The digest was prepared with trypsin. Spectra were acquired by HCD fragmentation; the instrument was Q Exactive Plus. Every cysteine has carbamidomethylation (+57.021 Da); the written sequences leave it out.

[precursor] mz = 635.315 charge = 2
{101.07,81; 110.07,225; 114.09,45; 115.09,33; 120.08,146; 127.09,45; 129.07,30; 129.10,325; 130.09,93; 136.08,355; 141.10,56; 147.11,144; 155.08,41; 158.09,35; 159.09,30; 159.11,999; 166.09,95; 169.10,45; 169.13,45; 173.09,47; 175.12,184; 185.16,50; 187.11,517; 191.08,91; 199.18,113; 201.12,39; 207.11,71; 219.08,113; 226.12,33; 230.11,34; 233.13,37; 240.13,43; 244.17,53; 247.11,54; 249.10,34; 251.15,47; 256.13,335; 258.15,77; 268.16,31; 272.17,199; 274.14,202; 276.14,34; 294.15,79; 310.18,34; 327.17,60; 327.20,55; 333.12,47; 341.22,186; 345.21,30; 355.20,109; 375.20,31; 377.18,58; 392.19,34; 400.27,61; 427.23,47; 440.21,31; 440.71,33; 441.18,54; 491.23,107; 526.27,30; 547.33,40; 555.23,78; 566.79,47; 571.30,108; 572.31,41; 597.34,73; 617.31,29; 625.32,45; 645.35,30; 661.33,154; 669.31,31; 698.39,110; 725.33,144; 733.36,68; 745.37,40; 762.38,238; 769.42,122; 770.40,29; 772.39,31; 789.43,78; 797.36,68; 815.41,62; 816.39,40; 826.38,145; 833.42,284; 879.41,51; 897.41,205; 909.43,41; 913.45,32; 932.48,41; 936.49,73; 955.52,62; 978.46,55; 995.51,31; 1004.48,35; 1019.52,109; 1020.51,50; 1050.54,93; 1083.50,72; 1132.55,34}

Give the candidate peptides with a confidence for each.
SVSVATGLNM[Oxidation]M[Oxidation]K
Confidence in the match: confident
Other candidates: none

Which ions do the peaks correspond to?
147.11 -> y1 +K | 294.15 -> y2 +M[Oxidation] | 441.18 -> y3 +M[Oxidation] | 555.23 -> y4 +N | 725.33 -> y6 +GL | 826.38 -> y7 +T | 897.41 -> y8 +A | 187.11 -> b2 +SV | 274.14 -> b3 +S | 129.10 -> y1-H2O | 130.09 -> y1-NH3 | 276.14 -> y2-H2O | 377.18 -> y3-CH4SO | 491.23 -> y4-CH4SO | 661.33 -> y6-CH4SO | 762.38 -> y7-CH4SO | 833.42 -> y8-CH4SO | 879.41 -> y8-H2O | 440.21 -> y8-H2O 2+ | 932.48 -> y9-CH4SO | 1019.52 -> y10-CH4SO | 169.10 -> b2-H2O | 256.13 -> b3-H2O | 355.20 -> b4-H2O | 159.11 -> a2 | 230.11 -> internal ATG | 240.13 -> internal SVA-H2O | 258.15 -> internal SVA | 440.71 -> y8-H2O 2+ iso1